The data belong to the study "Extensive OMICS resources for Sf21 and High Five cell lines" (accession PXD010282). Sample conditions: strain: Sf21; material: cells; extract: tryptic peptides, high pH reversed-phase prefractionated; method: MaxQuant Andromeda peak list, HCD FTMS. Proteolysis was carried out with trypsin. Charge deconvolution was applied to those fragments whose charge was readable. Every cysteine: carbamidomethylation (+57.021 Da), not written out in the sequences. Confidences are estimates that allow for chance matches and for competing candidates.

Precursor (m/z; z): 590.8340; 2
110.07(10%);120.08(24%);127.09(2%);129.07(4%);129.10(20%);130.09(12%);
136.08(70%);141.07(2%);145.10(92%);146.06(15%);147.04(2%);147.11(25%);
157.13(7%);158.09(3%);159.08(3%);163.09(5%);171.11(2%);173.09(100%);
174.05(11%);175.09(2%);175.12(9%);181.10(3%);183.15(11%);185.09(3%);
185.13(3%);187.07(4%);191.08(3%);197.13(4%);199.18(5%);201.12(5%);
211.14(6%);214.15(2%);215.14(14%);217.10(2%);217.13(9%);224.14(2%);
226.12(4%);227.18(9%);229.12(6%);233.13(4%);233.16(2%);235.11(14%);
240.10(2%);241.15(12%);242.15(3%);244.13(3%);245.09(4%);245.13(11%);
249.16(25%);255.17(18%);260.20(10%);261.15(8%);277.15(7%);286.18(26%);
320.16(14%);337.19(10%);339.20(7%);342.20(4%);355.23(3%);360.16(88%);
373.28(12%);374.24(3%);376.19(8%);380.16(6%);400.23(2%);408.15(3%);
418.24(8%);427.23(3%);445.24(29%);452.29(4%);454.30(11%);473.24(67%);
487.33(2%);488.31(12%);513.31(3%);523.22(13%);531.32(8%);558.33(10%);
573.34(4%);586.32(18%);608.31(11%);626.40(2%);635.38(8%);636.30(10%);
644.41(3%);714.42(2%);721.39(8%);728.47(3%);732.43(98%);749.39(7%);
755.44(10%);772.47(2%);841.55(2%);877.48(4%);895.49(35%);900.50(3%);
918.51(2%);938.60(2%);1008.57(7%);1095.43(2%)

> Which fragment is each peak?
| m/z | ion |
|---|---|
| 120.08 | imm F |
| 129.10 | y1-H2O |
| 130.09 | y1-NH3 |
| 136.08 | imm Y |
| 145.10 | a2 |
| 147.11 | y1 |
| 157.13 | AI-CO internal |
| 173.09 | b2 |
| 185.13 | AI internal |
| 199.18 | LI-CO internal |
| 201.12 | DL-CO internal |
| 217.13 | PF-CO internal |
| 227.18 | LI internal |
| 229.12 | DL internal |
| 245.13 | PF internal |
| 249.16 | IY-CO internal |
| 260.20 | y2 |
| 277.15 | IY internal |
| 286.18 | b3 |
| 342.20 | DLI internal |
| 360.16 | PFD internal |
| 373.28 | y3 |
| 376.19 | FDL internal |
| 445.24 | AIYP internal |
| 473.24 | PFDL internal |
| 488.31 | y4 |
| 523.22 | YPFD internal |
| 586.32 | PFDLI internal |
| 635.38 | y5 |
| 714.42 | y6-H2O |
| 732.43 | y6 |
| 877.48 | y7-H2O |
| 895.49 | y7 |
| 1008.57 | y8 |

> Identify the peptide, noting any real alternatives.
#1 TAIYPFDLIK (prob. 99%)